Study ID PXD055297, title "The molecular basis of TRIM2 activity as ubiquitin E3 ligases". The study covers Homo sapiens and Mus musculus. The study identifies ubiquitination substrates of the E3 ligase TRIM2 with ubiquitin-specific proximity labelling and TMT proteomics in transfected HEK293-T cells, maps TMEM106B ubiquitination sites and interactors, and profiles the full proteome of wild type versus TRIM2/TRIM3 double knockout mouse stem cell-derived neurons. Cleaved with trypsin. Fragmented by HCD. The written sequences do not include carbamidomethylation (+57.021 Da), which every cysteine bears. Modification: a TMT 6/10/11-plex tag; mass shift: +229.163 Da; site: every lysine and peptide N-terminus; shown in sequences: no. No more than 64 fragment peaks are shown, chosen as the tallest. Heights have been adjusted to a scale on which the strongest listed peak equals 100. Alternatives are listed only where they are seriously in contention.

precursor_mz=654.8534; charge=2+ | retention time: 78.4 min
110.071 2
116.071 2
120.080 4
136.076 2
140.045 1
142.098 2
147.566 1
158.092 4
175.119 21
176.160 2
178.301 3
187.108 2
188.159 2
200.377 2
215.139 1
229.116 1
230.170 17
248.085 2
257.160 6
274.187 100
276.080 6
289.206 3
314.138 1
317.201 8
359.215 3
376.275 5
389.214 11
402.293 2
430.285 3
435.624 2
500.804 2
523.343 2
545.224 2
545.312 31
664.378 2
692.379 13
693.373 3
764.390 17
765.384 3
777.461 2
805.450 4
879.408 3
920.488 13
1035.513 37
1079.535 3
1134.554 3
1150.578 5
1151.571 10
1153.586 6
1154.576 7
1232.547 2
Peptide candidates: {"SLDFLDDVR": "99%"}
Modified residues: only the fixed ones
Error: -0.1 ppm
Matched intensity: 75%
Cleavages seen: 7 of 8
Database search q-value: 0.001
Observed mass: 1307.692 Da
Specificity: one end was not made by the enzyme
Ions assigned:
y1+	175.119
y2+	274.187
y3+	389.214
y6+	764.390
y7+	879.408
b1+	317.201
b2+	430.285
b3+	545.312
b4+	692.379
b6+	920.488
b7+	1035.513
y1-NH3+	158.092
y2-NH3+	257.160
a1+	289.206
a2+	402.293
internal LD	229.116
imm. F	120.080
cleaved tag	230.170